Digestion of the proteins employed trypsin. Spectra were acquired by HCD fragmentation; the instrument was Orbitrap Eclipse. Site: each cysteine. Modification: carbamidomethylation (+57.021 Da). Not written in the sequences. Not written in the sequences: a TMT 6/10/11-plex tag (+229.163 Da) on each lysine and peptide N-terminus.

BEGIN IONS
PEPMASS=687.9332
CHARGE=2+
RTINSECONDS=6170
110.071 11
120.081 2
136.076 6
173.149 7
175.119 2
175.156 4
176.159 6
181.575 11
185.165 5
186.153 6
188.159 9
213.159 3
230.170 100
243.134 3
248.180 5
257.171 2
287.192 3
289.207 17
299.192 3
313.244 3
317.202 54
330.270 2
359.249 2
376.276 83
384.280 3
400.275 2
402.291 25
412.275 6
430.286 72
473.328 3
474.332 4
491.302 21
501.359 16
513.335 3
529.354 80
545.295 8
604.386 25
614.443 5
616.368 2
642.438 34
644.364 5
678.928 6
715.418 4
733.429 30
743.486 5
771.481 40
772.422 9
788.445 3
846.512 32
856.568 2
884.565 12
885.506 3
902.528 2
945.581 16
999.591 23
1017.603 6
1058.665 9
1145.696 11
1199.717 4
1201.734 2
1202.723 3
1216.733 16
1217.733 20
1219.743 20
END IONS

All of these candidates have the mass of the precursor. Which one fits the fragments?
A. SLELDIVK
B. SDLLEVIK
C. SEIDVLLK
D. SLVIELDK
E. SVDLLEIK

Select D (SLVIELDK). The b and y ions that match come to 6 for A, 4 for B, 4 for C, 14 for D and 4 for E.

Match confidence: 99%
Assignments: 230.170 (whole tag); 376.276 (y1); 529.354 (b3); 430.286 (b2); 317.202 (b1); 771.481 (b5); 642.438 (b4); 846.512 (y5); 733.429 (y4); 604.386 (y3); 402.291 (a2); 999.591 (b7); 491.302 (y2); 289.207 (a1); 501.359 (a3); 945.581 (y6); 884.565 (b6); 1058.665 (y7); 678.928 (precursor-H2O 2+); 412.275 (b2-H2O); 743.486 (a5); 614.443 (a4); 185.165 (int(LV-CO)); 715.418 (y4-H2O); 213.159 (int(LV)); 243.134 (int(IE)); 856.568 (a6); 359.249 (y1-NH3)